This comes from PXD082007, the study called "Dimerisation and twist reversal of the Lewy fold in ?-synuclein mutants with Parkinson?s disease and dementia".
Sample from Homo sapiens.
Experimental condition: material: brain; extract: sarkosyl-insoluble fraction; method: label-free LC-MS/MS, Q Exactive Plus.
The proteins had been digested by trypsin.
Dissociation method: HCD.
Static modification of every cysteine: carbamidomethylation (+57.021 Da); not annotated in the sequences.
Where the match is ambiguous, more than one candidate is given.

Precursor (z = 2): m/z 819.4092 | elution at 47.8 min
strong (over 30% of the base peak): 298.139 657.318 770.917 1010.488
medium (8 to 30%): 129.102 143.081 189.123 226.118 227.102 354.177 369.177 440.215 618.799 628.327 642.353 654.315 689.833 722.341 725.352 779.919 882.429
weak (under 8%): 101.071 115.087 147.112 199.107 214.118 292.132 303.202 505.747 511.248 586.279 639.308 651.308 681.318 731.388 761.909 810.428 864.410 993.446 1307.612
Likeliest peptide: KAQEEAPQQPEAAAAV, 99%
Molecular formula: C69H112N20O26; Precursor mass error: -1.1 ppm; Explained intensity: 69%; Bond coverage: 8 of 15; Measured neutral mass: 1636.804 Da
Fragment ions: 189.123 -> y_2 | 628.327 -> y_7 | 586.279 -> b_5 | 657.318 -> b_6 | 882.429 -> b_8 | 1010.488 -> b_9 | 505.747 -> b_9++ | 618.799 -> b_11++ | 1307.612 -> b_12 | 654.315 -> b_12++ | 689.833 -> b_13++ | 725.352 -> b_14++ | 440.215 -> b_4-NH3 | 639.308 -> b_6-H2O | 864.410 -> b_8-H2O | 681.318 -> b_13-NH3++ | 115.087 -> internal-AA-CO | 143.081 -> internal-AA | 199.107 -> internal-PE-CO | 214.118 -> internal-AAA | 226.118 -> internal-PQ | 227.102 -> internal-PE | 298.139 -> internal-EAP | 354.177 -> internal-PQQ | 369.177 -> internal-PEAA | 511.248 -> internal-PEAAAA | 651.308 -> internal-PQQPEA | 101.071 -> imm(Q)